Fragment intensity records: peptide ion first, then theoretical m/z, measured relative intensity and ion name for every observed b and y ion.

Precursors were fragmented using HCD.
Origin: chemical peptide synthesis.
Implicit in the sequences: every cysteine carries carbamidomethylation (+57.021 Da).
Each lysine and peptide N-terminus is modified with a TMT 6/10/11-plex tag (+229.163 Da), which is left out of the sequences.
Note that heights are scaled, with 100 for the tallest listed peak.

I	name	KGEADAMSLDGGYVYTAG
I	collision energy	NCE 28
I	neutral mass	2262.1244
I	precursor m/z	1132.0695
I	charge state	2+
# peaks
248.124 <3> <y3>
411.187 <4> <y4>
510.256 <2> <y5>
587.428 <3> <b1>
681.379 <4> <b9^2>
738.892 <46> <b10^2>
767.403 <6> <b11^2>
773.492 <2> <b3>
787.362 <2> <y8>
795.914 <35> <b12^2>
844.529 <2> <b4>
877.445 <77> <b13^2>
926.979 <100> <b14^2>
959.556 <12> <b5>
1008.511 <47> <b15^2>
1030.593 <3> <b6>
1059.035 <23> <b16^2>
1094.553 <13> <b17^2>
1161.634 <6> <b7>
1248.666 <3> <b8>
1361.750 <3> <b9>
1476.777 <6> <b10>
1590.820 <1> <b12>
1753.883 <2> <b13>
1852.952 <1> <b14>

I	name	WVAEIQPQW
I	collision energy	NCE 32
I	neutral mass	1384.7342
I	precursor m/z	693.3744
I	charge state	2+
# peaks
205.097 <8> <y1>
333.156 <8> <y2>
416.250 <16> <b1>
430.208 <45> <y3>
515.318 <18> <b2>
586.355 <21> <b3>
715.398 <93> <b4>
828.482 <67> <b5>
956.540 <100> <b6>

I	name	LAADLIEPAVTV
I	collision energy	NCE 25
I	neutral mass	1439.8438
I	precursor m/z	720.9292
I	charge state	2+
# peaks
219.134 <21> <y2>
318.202 <5> <y3>
486.292 <30> <y5>
600.355 <4> <b4>
615.335 <3> <y6>
713.440 <10> <b5>
826.524 <28> <b6>
955.566 <100> <b7>
1123.656 <12> <b9>
1222.724 <13> <b10>

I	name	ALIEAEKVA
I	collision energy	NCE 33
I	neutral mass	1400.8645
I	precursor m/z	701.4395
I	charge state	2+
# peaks
301.207 <65> <b1>
414.291 <69> <b2>
527.375 <48> <b3>
546.381 <32> <y3>
607.381 <80> <b7^2>
656.418 <48> <b4>
656.916 <100> <b8^2>
675.424 <23> <y4>
727.455 <18> <b5>
746.461 <38> <y5>
856.498 <28> <b6>
875.504 <55> <y6>
988.588 <44> <y7>
1101.672 <32> <y8>

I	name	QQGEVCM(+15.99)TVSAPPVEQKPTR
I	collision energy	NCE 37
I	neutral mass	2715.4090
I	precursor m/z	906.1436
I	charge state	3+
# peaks
175.119 <6> <y1>
358.229 <18> <b1>
365.742 <2> <y4^2>
373.219 <13> <y3>
429.772 <10> <y5^2>
486.287 <14> <b2>
543.309 <9> <b3>
592.353 <21> <y8^2>
640.880 <100> <y9^2>
672.351 <58> <b4>
676.398 <11> <y10^2>
719.914 <8> <y11^2>
730.477 <3> <y4>
769.449 <6> <y12^2>
771.420 <70> <b5>
819.972 <3> <y13^2>
858.536 <14> <y5>
931.451 <34> <b6>
987.578 <5> <y6>
1078.486 <6> <b7>
1179.534 <4> <b8>
1183.700 <23> <y8>
1278.602 <2> <b9>
1280.752 <57> <y9>
1351.790 <6> <y10>
1438.822 <15> <y11>

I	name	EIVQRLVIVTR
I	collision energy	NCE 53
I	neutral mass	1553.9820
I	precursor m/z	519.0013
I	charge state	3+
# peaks
175.119 <71> <y1>
276.167 <13> <y2>
359.213 <100> <b1>
375.235 <13> <y3>
428.266 <35> <b5^2>
472.297 <72> <b2>
484.808 <11> <b6^2>
488.319 <17> <y4>
534.342 <11> <b7^2>
571.365 <33> <b3>
587.388 <13> <y5>
590.884 <3> <b8^2>
598.896 <2> <y10^2>
699.424 <11> <b4>
700.472 <11> <y6>
968.609 <2> <b6>

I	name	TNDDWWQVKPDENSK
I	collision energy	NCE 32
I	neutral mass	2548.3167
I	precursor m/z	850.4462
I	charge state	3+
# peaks
376.276 <40> <y1>
560.288 <40> <b3>
638.369 <40> <y7^2>
675.315 <60> <b4>
706.393 <40> <y4>
816.433 <100> <b9^2>
861.394 <20> <b5>
918.473 <100> <y6>
922.473 <40> <b11^2>
938.012 <40> <y11^2>
995.525 <20> <y12^2>

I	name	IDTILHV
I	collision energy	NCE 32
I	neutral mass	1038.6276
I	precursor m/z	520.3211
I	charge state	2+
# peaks
255.145 <64> <y2>
343.254 <3> <b1>
368.229 <7> <y3>
458.281 <12> <b2>
461.782 <28> <b6^2>
559.329 <23> <b3>
582.361 <1> <y5>
672.413 <62> <b4>
785.497 <100> <b5>

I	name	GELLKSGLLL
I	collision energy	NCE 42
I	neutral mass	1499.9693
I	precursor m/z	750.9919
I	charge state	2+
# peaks
132.102 <4> <y1>
245.186 <7> <y2>
287.192 <16> <b1>
416.234 <66> <b2>
486.836 <5> <y7^2>
500.334 <28> <b5^2>
502.324 <6> <y5>
529.318 <53> <b3>
543.850 <30> <b6^2>
572.361 <100> <b7^2>
628.903 <70> <b8^2>
642.402 <49> <b4>
685.445 <26> <b9^2>
859.581 <15> <y6>
972.665 <9> <y7>
999.660 <5> <b5>
1085.750 <5> <y8>
1143.714 <4> <b7>
1214.792 <5> <y9>

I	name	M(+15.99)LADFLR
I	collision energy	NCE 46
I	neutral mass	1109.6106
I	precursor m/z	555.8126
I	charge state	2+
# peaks
175.119 <100> <y1>
288.203 <8> <y2>
377.206 <7> <b1>
435.271 <85> <y3>
490.290 <4> <b2>
550.298 <6> <y4>
561.327 <2> <b3>
621.336 <17> <y5>
676.354 <14> <b4>
734.420 <16> <y6>
823.422 <1> <b5>